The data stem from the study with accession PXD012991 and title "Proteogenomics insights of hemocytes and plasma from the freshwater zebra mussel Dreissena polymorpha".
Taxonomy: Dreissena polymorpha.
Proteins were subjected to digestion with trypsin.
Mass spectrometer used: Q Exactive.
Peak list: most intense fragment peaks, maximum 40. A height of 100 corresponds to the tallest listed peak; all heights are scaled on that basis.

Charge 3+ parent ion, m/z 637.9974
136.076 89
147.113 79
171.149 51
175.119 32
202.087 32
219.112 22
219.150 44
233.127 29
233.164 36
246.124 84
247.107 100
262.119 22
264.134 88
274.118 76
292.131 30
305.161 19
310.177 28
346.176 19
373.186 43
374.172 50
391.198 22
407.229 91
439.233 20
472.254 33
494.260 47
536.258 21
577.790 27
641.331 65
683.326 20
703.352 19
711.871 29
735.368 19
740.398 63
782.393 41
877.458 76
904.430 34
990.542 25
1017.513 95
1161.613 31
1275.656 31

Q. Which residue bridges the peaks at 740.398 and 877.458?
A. Delta = 137.060; match: histidine (H) (residue mass 137.059).

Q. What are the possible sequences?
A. QYVVFNGNLHVFSPYK (prob. 0.99)

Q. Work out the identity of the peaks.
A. 136.076 -> immonium Y; 147.113 -> y1; 262.119 -> internal FN; 264.134 -> a2; 274.118 -> b2-H2O; 292.131 -> b2; 310.177 -> y2; 373.186 -> b3-H2O; 374.172 -> b3-NH3; 391.198 -> b3; 407.229 -> y3; 439.233 -> y7^2; 472.254 -> b4-H2O; 494.260 -> y4; 577.790 -> b10-H2O^2; 641.331 -> y5; 703.352 -> y12-NH3^2; 711.871 -> y12^2; 740.398 -> y6; 877.458 -> y7; 904.430 -> b8-H2O; 990.542 -> y8; 1017.513 -> b9-H2O; 1161.613 -> y10; 1275.656 -> y11